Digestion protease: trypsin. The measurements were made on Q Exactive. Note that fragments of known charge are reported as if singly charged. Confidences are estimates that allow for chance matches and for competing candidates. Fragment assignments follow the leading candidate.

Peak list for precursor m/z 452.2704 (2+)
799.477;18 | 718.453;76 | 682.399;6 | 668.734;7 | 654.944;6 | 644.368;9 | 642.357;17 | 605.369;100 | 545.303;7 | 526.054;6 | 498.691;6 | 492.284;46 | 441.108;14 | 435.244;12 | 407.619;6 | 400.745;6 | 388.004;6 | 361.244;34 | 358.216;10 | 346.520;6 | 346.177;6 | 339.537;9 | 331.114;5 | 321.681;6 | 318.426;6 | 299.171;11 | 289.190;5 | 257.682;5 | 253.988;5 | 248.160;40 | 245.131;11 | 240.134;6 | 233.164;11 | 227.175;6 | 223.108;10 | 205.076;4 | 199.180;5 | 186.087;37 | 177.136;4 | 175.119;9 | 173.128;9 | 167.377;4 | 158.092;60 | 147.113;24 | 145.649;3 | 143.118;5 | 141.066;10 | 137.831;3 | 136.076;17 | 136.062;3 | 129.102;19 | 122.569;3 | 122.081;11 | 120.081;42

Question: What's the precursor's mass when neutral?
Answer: 902.526 Da, where the mass equals 2 times (m/z − 1.00728).

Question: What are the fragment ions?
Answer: 129.102 = y1-H2O, 147.113 = y1, 158.092 = a2, 186.087 = b2, 199.180 = int LI-CO, 227.175 = int LI, 245.131 = int IM, 248.160 = y2, 299.171 = b3, 346.177 = int MLT, 358.216 = int LIM, 361.244 = y3, 492.284 = y4, 605.369 = y5, 718.453 = y6

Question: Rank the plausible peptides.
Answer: NALIMLTK
Conf.: confident, 99%

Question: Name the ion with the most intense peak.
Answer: The peak at m/z 605.369 belongs to y5, i.e. the last 5 residues (IMLTK), charge 1+.

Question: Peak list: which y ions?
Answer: y1, y2, y3, y4, y5 and y6.

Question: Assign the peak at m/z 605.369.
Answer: Identity of m/z 605.369: y5 - the last 5 residues (IMLTK), charge 1+.

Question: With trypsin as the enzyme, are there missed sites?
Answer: No missed sites.